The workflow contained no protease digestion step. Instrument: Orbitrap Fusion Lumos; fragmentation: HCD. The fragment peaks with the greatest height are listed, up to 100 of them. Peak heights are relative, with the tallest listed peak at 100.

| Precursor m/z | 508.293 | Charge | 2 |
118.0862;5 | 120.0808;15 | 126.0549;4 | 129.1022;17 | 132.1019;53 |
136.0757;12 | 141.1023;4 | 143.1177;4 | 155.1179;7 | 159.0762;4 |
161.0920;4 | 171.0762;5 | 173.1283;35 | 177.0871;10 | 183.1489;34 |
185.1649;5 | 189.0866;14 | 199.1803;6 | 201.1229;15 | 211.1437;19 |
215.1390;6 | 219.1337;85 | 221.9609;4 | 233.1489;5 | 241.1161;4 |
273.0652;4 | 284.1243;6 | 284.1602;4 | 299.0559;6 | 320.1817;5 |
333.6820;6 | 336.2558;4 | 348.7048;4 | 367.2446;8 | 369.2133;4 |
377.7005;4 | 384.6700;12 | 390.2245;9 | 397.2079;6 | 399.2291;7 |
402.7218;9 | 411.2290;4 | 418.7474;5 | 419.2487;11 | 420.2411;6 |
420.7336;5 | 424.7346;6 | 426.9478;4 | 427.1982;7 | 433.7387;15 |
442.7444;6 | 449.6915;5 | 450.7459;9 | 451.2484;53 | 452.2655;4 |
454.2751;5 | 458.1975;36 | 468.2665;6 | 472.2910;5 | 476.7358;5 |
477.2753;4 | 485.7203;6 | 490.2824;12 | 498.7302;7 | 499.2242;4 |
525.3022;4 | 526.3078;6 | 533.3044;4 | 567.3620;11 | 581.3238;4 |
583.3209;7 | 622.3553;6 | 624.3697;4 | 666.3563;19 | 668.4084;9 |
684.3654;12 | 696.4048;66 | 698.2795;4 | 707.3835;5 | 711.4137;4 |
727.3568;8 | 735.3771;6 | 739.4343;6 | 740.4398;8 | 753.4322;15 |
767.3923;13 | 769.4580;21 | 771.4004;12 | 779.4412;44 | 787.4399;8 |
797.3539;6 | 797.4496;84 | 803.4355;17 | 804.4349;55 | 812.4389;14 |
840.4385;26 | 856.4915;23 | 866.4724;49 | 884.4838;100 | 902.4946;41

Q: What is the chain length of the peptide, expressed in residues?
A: The peptide has 9 residues.

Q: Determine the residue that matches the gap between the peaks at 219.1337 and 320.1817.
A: The distance between the peaks is 101.0480, which fits the residue mass of threonine (T), 101.0477.

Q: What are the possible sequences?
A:
#1 LPRLSETSI (0.99)

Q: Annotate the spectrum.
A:
* 132.1019 = y1+
* 219.1337 = y2+
* 320.1817 = y3+
* 902.4946 = y8+
* 211.1437 = b2+
* 367.2446 = b3+
* 567.3620 = b5+
* 696.4048 = b6+
* 348.7048 = b6++
* 797.4496 = b7+
* 399.2291 = b7++
* 884.4838 = b8+
* 442.7444 = b8++
* 201.1229 = y2-H2O+
* 779.4412 = b7-H2O+
* 390.2245 = b7-H2O++
* 866.4724 = b8-H2O+
* 433.7387 = b8-H2O++
* 183.1489 = a2+
* 668.4084 = a6+
* 769.4580 = a7+
* 856.4915 = a8+
* 161.0920 = internal-TS-CO
* 171.0762 = internal-TS-H2O
* 189.0866 = internal-TS
* 454.2751 = internal-PRLS
* 583.3209 = internal-PRLSE
* 684.3654 = internal-PRLSET